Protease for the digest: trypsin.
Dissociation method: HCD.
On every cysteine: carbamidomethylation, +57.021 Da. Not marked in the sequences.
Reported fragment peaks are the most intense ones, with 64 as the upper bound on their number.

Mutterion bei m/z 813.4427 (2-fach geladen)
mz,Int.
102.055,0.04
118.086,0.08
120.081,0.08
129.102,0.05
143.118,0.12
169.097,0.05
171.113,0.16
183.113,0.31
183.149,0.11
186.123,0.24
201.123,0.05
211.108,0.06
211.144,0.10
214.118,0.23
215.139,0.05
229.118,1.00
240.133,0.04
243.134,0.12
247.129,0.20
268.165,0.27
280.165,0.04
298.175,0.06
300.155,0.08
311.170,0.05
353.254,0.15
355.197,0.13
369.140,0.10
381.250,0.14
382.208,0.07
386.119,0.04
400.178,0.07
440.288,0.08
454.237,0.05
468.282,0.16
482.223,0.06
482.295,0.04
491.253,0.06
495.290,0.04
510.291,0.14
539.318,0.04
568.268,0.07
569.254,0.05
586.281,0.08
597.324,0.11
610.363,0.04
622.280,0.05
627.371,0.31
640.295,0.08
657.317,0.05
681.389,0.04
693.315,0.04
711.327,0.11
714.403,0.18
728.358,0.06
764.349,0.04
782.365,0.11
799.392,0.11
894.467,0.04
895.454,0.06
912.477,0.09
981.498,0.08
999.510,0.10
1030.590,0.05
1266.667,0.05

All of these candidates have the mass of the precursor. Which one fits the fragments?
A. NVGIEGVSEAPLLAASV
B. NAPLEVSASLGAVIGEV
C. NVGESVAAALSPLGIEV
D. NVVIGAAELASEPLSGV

C
Totals of matched b and y ions: 2 for A, 2 for B, 13 for C and 2 for D.

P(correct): 0.99
Assigned peaks:
ion	m/z
Imm-E	102.055
y1	118.086
internal-VA-CO	143.118
internal-VA	171.113
internal-LS-H2O	183.113
internal-PL-CO	183.149
a2	186.123
internal-LS	201.123
internal-PL	211.144
b2	214.118
internal-IE-CO	215.139
y2-H2O	229.118
internal-IE	243.134
y2	247.129
internal-PLG	268.165
internal-LSP-H2O	280.165
internal-LSP	298.175
internal-GIE	300.155
internal-SPLG	355.197
internal-PLGI	381.250
b4	400.178
internal-PLGIE	510.291
b6-H2O	568.268
b6-NH3	569.254
b6	586.281
y6	627.371
b7-NH3	640.295
b7	657.317
b8-NH3	711.327
y7	714.403
b8	728.358
b9-NH3	782.365
b9	799.392
b10-H2O	894.467
b10-NH3	895.454
b10	912.477
b11-H2O	981.498
b11	999.510
b14	1266.667